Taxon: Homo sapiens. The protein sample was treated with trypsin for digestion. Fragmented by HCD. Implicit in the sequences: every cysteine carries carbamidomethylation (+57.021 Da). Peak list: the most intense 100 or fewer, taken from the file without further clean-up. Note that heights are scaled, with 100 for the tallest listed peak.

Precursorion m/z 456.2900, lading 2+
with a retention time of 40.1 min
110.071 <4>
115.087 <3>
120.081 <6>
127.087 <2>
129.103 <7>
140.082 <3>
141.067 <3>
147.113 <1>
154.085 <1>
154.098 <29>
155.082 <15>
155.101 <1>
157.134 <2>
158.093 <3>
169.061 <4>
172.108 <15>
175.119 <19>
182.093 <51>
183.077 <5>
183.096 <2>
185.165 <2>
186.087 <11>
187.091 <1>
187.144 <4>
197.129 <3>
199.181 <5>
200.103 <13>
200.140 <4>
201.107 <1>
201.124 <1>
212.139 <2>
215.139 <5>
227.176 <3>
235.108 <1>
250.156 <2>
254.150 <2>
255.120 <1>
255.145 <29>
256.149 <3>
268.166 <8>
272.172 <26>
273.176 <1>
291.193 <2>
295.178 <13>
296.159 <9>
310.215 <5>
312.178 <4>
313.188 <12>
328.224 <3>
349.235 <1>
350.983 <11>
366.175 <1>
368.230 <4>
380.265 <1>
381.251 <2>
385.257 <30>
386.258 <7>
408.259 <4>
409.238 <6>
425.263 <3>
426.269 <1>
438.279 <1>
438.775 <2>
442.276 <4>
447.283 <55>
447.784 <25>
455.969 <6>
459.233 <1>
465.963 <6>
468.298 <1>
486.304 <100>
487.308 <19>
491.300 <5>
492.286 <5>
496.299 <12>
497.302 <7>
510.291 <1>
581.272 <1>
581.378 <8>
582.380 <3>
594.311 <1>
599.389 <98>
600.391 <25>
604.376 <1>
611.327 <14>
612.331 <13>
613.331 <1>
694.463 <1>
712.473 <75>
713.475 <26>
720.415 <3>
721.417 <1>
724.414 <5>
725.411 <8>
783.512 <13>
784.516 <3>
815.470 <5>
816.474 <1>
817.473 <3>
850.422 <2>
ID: QAILTLPR, probability 99%
Formula: C41H74N12O11; Theoretical neutral mass: 910.5600 Da; Precursor error: +6.0 ppm; Cleavages seen: 7 of 7; Protein: Cas scaffolding protein family member 4 (CASS4, Q9NQ75); Protein's organism: Homo sapiens; Measured neutral mass: 910.565 Da; Residues the ladder does not order: none
Identified fragments: 158.093 is y1-NH3, 172.108 is a2, 175.119 is y1, 182.093 is b2-H2O, 183.077 is b2-NH3, 183.096 is b2-H2O isotope, 187.144 is LT-CO internal, 197.129 is LT-H2O internal, 199.181 is IL-CO internal, 200.103 is b2, 201.107 is b2 isotope, 215.139 is LT internal, 227.176 is IL internal, 255.145 is y2-NH3, 256.149 is y2-NH3 isotope, 272.172 is y2, 273.176 is y2 isotope, 291.193 is y5-H2O++, 295.178 is b3-H2O, 296.159 is b3-NH3, 310.215 is ILT-H2O internal, 313.188 is b3, 328.224 is ILT internal, 368.230 is y3-NH3, 385.257 is y3, 386.258 is y3 isotope, 408.259 is b4-H2O, 447.283 is prec-H2O++, 447.784 is prec-H2O++ isotope, 468.298 is y4-H2O, 486.304 is y4, 487.308 is y4 isotope, 510.291 is b5-NH3, 581.378 is y5-H2O, 582.380 is y5-H2O isotope, 599.389 is y5, 600.391 is y5 isotope, 694.463 is y6-H2O, 712.473 is y6, 713.475 is y6 isotope, 783.512 is y7, 784.516 is y7 isotope